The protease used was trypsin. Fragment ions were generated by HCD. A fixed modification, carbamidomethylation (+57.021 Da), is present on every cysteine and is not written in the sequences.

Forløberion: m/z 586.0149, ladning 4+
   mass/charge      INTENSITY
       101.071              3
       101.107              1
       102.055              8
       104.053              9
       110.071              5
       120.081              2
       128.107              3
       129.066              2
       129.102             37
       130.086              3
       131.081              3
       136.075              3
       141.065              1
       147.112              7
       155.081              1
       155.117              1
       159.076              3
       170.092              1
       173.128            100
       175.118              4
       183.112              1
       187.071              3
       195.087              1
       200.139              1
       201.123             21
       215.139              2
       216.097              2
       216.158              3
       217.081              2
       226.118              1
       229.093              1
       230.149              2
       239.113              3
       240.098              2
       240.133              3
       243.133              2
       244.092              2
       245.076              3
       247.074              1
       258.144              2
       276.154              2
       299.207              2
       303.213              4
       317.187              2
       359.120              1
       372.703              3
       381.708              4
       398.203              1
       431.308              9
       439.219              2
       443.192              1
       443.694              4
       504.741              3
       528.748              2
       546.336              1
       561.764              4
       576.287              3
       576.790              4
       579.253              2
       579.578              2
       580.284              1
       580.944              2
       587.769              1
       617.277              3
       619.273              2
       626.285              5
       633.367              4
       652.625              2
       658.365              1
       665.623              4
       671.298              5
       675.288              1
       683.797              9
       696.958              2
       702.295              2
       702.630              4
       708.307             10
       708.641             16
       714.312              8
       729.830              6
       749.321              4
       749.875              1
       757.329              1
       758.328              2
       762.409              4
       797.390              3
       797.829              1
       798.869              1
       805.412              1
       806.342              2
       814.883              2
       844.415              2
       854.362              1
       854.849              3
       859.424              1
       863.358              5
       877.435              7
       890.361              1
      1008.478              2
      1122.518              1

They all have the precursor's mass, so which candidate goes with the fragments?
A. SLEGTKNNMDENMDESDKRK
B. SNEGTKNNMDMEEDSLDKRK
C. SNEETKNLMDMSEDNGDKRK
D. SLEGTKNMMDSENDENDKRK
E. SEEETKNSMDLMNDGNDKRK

A
Match counts for b and y ions: 25 for A, 5 for B, 5 for C, 11 for D and 6 for E.

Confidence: 0.99
Ions assigned:
a2: 173.128
y1-H2O: 129.102
b2: 201.123
y3: 431.308
y11++: 683.797
immonium M: 104.053
immonium E: 102.055
y18+++: 714.312
y7: 877.435
y1: 147.112
y17+++: 671.298
y14++: 863.358
y10++: 626.285
y6: 762.409
y2: 303.213
y12++: 749.321
y9++: 561.764
y5: 633.367
y6++: 381.708
b15++: 854.849
int(GT): 159.076
int(DE): 245.076
y10-H2O++: 617.277
y1-NH3: 130.086
y8++: 504.741
int(EG): 187.071
int(GT-CO): 131.081
y6-H2O++: 372.703
y3++: 216.158
int(ES): 217.081
int(TK): 230.149
y13++: 806.342
y7++: 439.219
y8: 1008.478
int(LE-CO): 215.139
b8: 844.415
int(LE): 243.133
y5++: 317.187
int(EN): 244.092
int(EN-CO): 216.097
y9: 1122.518
int(MD): 247.074
y13-NH3++: 797.829
y4: 546.336
y11-NH3++: 675.288
int(NN): 229.093
immonium K: 101.107
b2-H2O: 183.112
y14-H2O++: 854.362
y7-H2O: 859.424
int(GT-H2O): 141.065
int(DEN): 359.120